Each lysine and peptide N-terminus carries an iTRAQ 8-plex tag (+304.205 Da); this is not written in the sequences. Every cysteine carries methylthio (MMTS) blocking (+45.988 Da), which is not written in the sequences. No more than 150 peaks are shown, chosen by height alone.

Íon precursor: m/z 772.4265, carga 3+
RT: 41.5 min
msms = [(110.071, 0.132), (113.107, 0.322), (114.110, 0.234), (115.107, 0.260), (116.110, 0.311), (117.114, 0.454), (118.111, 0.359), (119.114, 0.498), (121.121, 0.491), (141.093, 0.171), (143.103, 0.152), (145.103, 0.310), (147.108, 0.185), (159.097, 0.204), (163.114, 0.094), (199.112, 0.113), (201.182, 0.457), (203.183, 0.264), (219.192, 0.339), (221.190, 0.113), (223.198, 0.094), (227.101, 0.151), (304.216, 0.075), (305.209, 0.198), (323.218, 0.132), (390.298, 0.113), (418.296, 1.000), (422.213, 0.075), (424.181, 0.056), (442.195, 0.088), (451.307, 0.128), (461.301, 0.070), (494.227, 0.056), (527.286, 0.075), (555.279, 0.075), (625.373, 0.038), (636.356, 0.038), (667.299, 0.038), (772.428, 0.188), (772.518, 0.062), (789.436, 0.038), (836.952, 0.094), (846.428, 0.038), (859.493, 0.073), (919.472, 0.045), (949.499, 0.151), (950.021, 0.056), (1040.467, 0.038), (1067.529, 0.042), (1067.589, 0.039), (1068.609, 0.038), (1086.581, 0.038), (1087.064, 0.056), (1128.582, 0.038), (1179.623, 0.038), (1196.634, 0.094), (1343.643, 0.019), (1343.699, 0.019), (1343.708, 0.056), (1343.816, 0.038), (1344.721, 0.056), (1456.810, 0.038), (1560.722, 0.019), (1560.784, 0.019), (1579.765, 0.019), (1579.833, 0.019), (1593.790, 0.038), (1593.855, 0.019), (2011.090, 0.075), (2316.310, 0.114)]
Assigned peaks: 304.216 (y2++ +RK) | 1067.589 (y6+) | 1196.634 (y7+ +E) | 1343.708 (y8+ +F) | 1456.810 (y9+ +L) | 949.499 (y13++) | 418.296 (b1+ +L) | 859.493 (b5+) | 1179.623 (y7-NH3+) | 390.298 (a1+) | 772.428 (precursor+++) | 442.195 (int PETN) | 555.279 (int PETNL) | 113.107 (tag reporter) | 114.110 (tag reporter) | 115.107 (tag reporter) | 116.110 (tag reporter) | 117.114 (tag reporter) | 118.111 (tag reporter) | 119.114 (tag reporter) | 121.121 (tag reporter) | 1344.721 (y8+ isotope)
Candidate peptides:
- LPETNLFETEETRK (high)
PTMs: only the fixed ones | Elemental formula: C88[13C]14H167N25[15N]2O33 | Bonds covered: 6 of 13 | Protein: Lysine--tRNA ligase (KARS1, Q15046) | Species: Homo sapiens | Stretches of unproven order: P2-N5, T9-T12, R13-K14

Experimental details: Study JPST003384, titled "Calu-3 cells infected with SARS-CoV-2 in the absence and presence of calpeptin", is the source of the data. Derived from Homo sapiens. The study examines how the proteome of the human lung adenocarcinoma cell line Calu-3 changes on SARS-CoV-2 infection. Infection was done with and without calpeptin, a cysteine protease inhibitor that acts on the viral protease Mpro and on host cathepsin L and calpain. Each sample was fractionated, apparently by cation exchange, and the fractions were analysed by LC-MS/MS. Conditions of this sample: strain: Calu-3; material: cells. Digestion was done with trypsin. The instrument was TripleTOF 5600.